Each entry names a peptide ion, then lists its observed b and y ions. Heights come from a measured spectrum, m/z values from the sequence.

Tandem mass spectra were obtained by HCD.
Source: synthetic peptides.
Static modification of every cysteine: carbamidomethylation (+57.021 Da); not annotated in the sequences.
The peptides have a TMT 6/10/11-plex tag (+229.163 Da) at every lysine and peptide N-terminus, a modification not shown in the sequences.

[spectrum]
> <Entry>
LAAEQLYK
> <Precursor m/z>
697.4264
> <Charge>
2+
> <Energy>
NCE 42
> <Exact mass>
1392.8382
mz | Height | annotation
343.254 | 100 | b1+
376.276 | 81 | y1+
414.291 | 74 | b2+
485.328 | 42 | b3+
539.339 | 71 | y2+
614.371 | 80 | b4+
652.423 | 28 | y3+
742.430 | 87 | b5+
780.482 | 28 | y4+
855.514 | 37 | b6+
909.524 | 18 | y5+
980.561 | 23 | y6+
1018.577 | 12 | b7+
1051.599 | 34 | y7+

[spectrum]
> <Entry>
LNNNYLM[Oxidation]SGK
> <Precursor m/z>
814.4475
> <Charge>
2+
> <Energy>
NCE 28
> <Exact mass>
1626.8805
mz | Height | annotation
343.254 | 100 | b1+
376.276 | 32 | y1+
433.297 | 53 | y2+
457.297 | 42 | b2+
520.329 | 65 | y3+
571.340 | 33 | b3+
643.324 | 4 | y9++
667.365 | 33 | y4+
685.383 | 47 | b4+
780.449 | 29 | y5+
848.446 | 43 | b5+
961.530 | 39 | b6+
1057.555 | 7 | y7+
1171.598 | 7 | y8+
1195.598 | 6 | b8+
1252.619 | 4 | b9+
1285.641 | 18 | y9+

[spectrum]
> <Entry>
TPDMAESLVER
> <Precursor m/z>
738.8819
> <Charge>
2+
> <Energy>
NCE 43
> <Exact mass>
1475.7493
mz | Height | annotation
175.119 | 100 | y1+
304.162 | 11 | y2+
331.218 | 67 | b1+
403.230 | 10 | y3+
516.314 | 10 | y4+
543.298 | 56 | b3+
603.346 | 41 | y5+
674.338 | 30 | b4+
732.389 | 7 | y6+
745.375 | 25 | b5+
803.426 | 11 | y7+
874.418 | 23 | b6+
934.466 | 71 | y8+
961.450 | 29 | b7+
1049.493 | 10 | y9+
1074.534 | 7 | b8+
1146.546 | 42 | y10+